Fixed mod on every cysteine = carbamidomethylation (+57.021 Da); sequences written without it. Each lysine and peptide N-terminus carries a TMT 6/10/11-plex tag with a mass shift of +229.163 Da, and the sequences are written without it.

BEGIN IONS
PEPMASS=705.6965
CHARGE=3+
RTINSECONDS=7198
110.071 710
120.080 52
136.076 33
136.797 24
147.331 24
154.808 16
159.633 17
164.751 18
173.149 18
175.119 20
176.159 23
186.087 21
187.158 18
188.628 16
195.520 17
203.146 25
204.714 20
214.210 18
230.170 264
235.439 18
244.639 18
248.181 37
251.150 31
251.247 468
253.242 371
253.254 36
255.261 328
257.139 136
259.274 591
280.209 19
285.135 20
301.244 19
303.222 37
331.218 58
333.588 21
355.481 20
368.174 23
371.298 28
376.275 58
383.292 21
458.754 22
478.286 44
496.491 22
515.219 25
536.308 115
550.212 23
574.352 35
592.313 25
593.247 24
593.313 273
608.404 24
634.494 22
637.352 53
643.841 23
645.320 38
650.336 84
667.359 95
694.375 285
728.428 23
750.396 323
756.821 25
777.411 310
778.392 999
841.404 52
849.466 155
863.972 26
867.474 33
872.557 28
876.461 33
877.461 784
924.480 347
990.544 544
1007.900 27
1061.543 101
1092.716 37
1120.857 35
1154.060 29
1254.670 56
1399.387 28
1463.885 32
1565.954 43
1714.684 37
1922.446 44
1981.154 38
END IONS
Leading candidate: TFDGQVLHFM(ox)GTCK (prob. 0.99)
Monoisotopic mass: 2114.0695 Da
Error: -0.8 ppm
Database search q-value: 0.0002
Precursor neutral mass: 2114.068 Da
Explained peaks: 110.071 -> immonium H | 120.080 -> immonium F | 186.087 -> int(GQ) | 230.170 -> intact tag | 251.150 -> int(LH) | 257.139 -> int(HF-CO) | 285.135 -> int(HF) | 303.222 -> a1 | 331.218 -> b1 | 376.275 -> y1 | 478.286 -> b2 | 536.308 -> y2 | 593.313 -> b3 | 637.352 -> y3 | 650.336 -> b4 | 694.375 -> y4 | 750.396 -> a5 | 777.411 -> y5-CH4SO | 778.392 -> b5 | 841.404 -> y5 | 849.466 -> a6 | 877.461 -> b6 | 924.480 -> y6-CH4SO | 990.544 -> b7 | 1061.543 -> y7-CH4SO

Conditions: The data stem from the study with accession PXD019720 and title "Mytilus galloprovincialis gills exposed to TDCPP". Organism of origin: Mytilus galloprovincialis. Gill proteins extracted in urea/thiourea/CHAPS, pooled (4 gills), acetone-precipitated, reduced, alkylated, trypsin-digested, TMT6plex-labelled, high-pH reversed-phase fractionated (8 fractions); nanoLC-MS/MS on an LTQ Orbitrap Elite. Sample details: run type: fraction series; material: gills; mixed conditions: control, solvent control (acetone) and TDCPP 10 µg/L at 7 and 28 days; extract: high pH reversed-phase peptide fraction; fraction: fraction 7. Enzymatic digestion was performed using trypsin. Note that the instrument was LTQ Orbitrap Elite.